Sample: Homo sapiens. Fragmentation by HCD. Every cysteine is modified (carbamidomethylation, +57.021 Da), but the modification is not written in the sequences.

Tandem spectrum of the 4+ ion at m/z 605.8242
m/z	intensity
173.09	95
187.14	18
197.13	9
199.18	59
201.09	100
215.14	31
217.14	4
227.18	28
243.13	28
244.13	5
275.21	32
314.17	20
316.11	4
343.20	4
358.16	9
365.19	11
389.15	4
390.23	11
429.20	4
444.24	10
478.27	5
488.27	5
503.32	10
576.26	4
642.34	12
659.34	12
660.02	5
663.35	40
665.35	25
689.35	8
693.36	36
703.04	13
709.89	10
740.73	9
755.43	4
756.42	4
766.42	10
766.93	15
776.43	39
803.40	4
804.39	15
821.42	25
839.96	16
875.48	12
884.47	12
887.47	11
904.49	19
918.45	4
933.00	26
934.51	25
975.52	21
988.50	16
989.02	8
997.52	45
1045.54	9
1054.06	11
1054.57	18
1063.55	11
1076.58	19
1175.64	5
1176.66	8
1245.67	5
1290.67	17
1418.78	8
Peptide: AELLEDAFLKN(deam)VTAQICIDKK [99%]
Formula: C107H178N26O35S | Mass error: +0.3 ppm | Share of listed intensity explained: 78% | Bonds covered: 18 of 20 | Protein: Collagen alpha-1(VI) chain (COL6A1, P12109) | Protein positions: 794-814 | Taxon: Homo sapiens | Residues the ladder does not order: A1-E2
Peak identities:
275.21: y2
390.23: y3
503.32: y4
663.35: y5
776.43: y6
904.49: y7
975.52: y8
488.27: y8++
1076.58: y9
1175.64: y10
1290.67: y11
1418.78: y12
709.89: y12++
766.42: y13++
839.96: y14++
875.48: y15++
933.00: y16++
997.52: y17++
665.35: y17+++
1054.06: y18++
703.04: y18+++
740.73: y19+++
201.09: b2
314.17: b3
887.47: y7-NH3
444.24: y7-NH3++
988.50: y17-H2O++
1045.54: y18-NH3++
173.09: a2
199.18: int(LL-CO)
215.14: int(EL-CO)
227.18: int(LL)
243.13: int(EL)
244.13: int(KN(deam))
316.11: int(EDA)
343.20: int(KN(deam)V)
358.16: int(LED)
389.15: int(CID)
429.20: int(LEDA)
766.93: y13++ M+1
1054.57: y18++ M+1